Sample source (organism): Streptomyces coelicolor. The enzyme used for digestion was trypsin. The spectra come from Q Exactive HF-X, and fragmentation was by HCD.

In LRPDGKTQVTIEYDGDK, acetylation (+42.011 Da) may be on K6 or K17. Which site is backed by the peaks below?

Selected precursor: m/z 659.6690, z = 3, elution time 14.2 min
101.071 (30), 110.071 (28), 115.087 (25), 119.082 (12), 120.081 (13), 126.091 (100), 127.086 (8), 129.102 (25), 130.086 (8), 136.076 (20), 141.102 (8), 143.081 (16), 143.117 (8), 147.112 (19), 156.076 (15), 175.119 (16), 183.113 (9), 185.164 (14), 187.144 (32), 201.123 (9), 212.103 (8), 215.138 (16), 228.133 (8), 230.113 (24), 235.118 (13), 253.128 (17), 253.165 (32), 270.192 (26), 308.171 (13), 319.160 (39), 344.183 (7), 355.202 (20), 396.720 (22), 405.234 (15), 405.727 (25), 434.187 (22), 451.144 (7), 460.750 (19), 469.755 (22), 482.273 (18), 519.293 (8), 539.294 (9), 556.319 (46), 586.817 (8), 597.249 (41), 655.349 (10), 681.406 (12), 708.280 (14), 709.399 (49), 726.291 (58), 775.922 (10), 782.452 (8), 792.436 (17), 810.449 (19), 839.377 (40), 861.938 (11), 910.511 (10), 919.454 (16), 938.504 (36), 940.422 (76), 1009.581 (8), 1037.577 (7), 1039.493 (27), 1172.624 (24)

Take b6 at 709.399, y6 at 726.291 and y8 at 940.422: this evidence fits K6 and not K17. K6 is the site: LRPDGK[+42.0106]TQVTIEYDGDK.

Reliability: 99%
Ions assigned: 101.071 (Imm-Q) | 126.091 (Imm-K(ac)-NH3) | 127.086 (b2-NH3++) | 129.102 (y1-H2O) | 130.086 (y1-NH3) | 136.076 (Imm-Y) | 143.117 (Imm-K(ac)) | 147.112 (y1) | 175.119 (b3-H2O++) | 183.113 (internal VT-H2O) | 187.144 (internal TI-CO) | 201.123 (internal VT) | 212.103 (internal TQ-H2O) | 215.138 (internal TI) | 228.133 (internal GK[+42.0106]) | 230.113 (internal TQ) | 253.165 (b2-NH3) | 270.192 (b2) | 319.160 (y3) | 344.183 (internal TIE) | 355.202 (b6++) | 396.720 (b7-H2O++) | 405.727 (b7++) | 434.187 (y4) | 451.144 (internal YDGD) | 460.750 (b8-H2O++) | 469.755 (b8++) | 482.273 (b4) | 519.293 (b9++) | 539.294 (b5) | 597.249 (y5) | 681.406 (a6) | 708.280 (y6-H2O) | 709.399 (b6) | 726.291 (y6) | 782.452 (a7) | 792.436 (b7-H2O) | 810.449 (b7) | 839.377 (y7) | 910.511 (a8) | 938.504 (b8) | 940.422 (y8) | 1009.581 (a9) | 1037.577 (b9) | 1039.493 (y9)